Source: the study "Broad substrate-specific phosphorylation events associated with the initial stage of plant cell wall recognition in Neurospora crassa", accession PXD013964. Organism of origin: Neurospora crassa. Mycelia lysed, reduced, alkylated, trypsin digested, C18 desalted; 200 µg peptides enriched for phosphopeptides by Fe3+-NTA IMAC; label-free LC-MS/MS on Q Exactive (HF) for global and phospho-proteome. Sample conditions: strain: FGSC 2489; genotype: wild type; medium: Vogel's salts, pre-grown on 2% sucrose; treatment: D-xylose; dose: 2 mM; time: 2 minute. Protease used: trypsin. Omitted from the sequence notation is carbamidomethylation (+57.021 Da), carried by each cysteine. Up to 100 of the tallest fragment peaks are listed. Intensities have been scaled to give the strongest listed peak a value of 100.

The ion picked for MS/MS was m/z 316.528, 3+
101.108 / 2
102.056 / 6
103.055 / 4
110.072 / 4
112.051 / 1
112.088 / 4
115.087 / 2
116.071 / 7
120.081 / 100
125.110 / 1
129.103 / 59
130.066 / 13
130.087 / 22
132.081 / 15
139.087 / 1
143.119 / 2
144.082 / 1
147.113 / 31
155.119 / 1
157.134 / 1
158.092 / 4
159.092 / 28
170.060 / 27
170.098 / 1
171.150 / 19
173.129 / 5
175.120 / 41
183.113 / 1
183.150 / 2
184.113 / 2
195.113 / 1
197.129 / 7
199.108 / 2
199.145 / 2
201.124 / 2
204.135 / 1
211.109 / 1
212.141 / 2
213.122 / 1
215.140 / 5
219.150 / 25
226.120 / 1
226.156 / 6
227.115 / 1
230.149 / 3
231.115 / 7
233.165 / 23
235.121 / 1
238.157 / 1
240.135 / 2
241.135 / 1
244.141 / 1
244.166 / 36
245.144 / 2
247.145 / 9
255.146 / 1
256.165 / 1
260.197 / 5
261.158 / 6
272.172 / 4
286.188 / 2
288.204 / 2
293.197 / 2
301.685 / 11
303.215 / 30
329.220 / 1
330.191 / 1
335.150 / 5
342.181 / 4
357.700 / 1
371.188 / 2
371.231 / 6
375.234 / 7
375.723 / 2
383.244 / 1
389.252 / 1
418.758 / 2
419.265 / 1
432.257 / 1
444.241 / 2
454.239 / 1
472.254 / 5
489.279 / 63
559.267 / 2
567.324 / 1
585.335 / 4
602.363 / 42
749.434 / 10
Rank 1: VVFLGEKR (99%)
PTMs: none; Formula: C44H74N12O11; Theoretical neutral mass: 946.5600 Da; Bonds covered: 6 of 7; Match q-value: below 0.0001; Organism: Neurospora crassa
Ions assigned: 101.108: immonium K; 102.056: immonium E; 112.088: immonium R-17; 120.081: immonium F; 158.092: y1-17; 171.150: a2; 175.120: y1; 199.145: b2; 219.150: int VF-28; 245.144: y4^2; 247.145: int VF; 286.188: y2-17; 301.685: y5^2; 303.215: y2; 432.257: y3; 472.254: y4-17; 489.279: y4; 585.335: y5-17; 602.363: y5; 749.434: y6